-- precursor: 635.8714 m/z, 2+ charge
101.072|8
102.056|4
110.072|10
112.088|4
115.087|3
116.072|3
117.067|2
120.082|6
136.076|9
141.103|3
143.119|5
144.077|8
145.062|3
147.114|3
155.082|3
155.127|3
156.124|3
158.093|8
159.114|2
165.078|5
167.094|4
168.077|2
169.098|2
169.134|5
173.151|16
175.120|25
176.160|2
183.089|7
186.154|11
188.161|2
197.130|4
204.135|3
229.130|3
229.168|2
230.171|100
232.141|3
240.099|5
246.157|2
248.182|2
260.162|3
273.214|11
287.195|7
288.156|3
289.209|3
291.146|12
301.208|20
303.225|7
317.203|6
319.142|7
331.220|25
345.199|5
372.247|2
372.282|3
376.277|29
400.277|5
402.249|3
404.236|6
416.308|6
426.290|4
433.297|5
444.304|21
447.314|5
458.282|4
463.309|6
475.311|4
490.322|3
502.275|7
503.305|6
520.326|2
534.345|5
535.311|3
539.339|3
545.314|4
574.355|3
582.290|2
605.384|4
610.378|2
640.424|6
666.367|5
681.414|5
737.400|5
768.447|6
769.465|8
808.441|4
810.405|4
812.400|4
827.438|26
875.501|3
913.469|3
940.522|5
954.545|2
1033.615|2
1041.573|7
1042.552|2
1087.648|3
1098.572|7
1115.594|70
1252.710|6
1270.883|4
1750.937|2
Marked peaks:
376.277 → y1+
463.309 → y2+
534.345 → y3+
605.384 → y4+
768.447 → y5+
954.545 → y7+
317.203 → b1+
404.236 → b2+
503.305 → b3+
666.367 → b4+
737.400 → b5+
808.441 → b6+
289.209 → a1+
475.311 → a3+
136.076 → imm. Y
230.171 → tag ion
Sequence: [TMT6plex]-SSVYAASK[TMT6plex]
Match confidence: very likely
Mods: a TMT 6/10/11-plex tag on the N-terminus and a TMT 6/10/11-plex tag on K8 | Explained intensity: 27% | Backbone bonds with an ion: 7 of 7 | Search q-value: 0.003 | Specificity: one end was not made by the enzyme | Stretches of unproven order: none

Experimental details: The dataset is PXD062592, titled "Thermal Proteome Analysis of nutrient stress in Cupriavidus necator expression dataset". Species sampled: Cupriavidus necator H16. Experimental condition: strain: H16; material: cells. The sample was digested using trypsin. MS instrument: Q Exactive. Note that fragments of known charge are reported as if singly charged.